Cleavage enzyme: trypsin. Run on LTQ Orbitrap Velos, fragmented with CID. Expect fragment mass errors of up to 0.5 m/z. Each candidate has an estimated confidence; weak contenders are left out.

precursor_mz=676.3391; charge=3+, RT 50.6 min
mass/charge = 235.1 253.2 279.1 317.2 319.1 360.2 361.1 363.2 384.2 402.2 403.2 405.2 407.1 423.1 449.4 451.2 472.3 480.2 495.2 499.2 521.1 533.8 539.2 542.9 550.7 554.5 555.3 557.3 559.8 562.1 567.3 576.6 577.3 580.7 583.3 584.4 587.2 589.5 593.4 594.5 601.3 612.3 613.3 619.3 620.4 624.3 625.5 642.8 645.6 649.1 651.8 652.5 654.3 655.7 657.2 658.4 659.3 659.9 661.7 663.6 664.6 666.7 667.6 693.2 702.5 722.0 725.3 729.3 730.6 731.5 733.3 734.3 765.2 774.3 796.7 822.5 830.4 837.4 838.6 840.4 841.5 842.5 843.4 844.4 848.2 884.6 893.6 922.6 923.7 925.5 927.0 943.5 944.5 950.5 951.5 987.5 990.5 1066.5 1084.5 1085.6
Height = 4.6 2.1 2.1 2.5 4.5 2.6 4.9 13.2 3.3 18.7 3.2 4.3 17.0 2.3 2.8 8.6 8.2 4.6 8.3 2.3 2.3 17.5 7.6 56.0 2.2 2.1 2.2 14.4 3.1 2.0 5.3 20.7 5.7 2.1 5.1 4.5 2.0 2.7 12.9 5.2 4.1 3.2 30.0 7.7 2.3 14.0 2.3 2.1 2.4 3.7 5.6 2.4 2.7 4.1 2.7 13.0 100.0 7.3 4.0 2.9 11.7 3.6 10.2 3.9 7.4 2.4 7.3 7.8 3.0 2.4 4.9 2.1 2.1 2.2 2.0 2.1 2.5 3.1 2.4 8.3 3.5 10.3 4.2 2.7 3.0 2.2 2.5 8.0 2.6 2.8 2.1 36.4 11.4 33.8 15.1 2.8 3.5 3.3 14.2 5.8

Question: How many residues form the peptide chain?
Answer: Residues: 19.

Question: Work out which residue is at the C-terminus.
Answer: The residue is arginine (R).

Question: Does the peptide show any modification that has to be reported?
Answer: None to report.

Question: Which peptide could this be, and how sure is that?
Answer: IKAADTEITPFDTGSFASR
ID confidence: confident, 99%

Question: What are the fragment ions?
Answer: 363.2 y7^2, 384.2 b4, 472.3 b9^2, 480.2 y4, 499.2 b5, 533.8 y10-H2O^2, 542.9 y10^2, 567.3 y5, 583.3 b6-NH3, 593.4 y11^2, 624.3 y6, 625.5 y6 iso1, 725.3 y7, 729.3 b7, 840.4 y8, 841.5 y8 iso1, 842.5 b8, 843.4 b8 iso1, 943.5 b9, 944.5 b9 iso1, 987.5 y9, 1084.5 y10, 1085.6 y10 iso1

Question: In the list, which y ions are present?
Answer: y4, y5, y6, y7, y8, y9, y10 and y11.